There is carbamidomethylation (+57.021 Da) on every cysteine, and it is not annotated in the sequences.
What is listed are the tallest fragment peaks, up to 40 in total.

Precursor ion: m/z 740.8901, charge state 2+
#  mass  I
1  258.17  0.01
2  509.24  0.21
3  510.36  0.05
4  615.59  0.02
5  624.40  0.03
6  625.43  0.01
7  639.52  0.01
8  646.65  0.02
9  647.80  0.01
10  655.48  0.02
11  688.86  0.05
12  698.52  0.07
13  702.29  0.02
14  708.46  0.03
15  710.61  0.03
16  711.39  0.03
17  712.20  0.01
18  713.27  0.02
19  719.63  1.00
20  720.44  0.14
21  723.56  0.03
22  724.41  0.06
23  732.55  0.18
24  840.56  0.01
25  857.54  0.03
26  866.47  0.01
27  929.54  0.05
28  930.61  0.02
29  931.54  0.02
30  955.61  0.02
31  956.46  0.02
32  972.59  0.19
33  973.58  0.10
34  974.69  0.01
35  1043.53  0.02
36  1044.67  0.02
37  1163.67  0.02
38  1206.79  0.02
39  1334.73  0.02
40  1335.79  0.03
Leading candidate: SVTK[Carbamyl]RIEDAYQK - more likely than not, 65% / [Carbamyl]-SVTKRIEDAYQK - less likely, 15% / other - less likely, 20%
The fragments leave the site open.
Protein: 2-oxoglutarate dehydrogenase E1 component (odhA, P23129); Protein's organism: Bacillus subtilis; Measured neutral mass: 1479.766 Da
Interpreted peaks (first sequence): 509.24 y4, 972.59 b8, 973.58 b8 13C, 510.36 y4 13C, 710.61 b6-H2O, 857.54 b7, 624.40 y5, 955.61 b8-NH3, 1206.79 b10, 1334.73 b11, 625.43 y5 13C, 840.56 b7-NH3

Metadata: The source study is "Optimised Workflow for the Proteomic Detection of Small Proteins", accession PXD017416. Source species: Bacillus subtilis subsp. subtilis str. 168. Sample conditions: strain: 168 trp+; material: cells; extract: Lys-C digest; method: LTQ Orbitrap Elite, CID. Fragmentation used: CID. The fragment scans are low resolution (about ±0.5 m/z).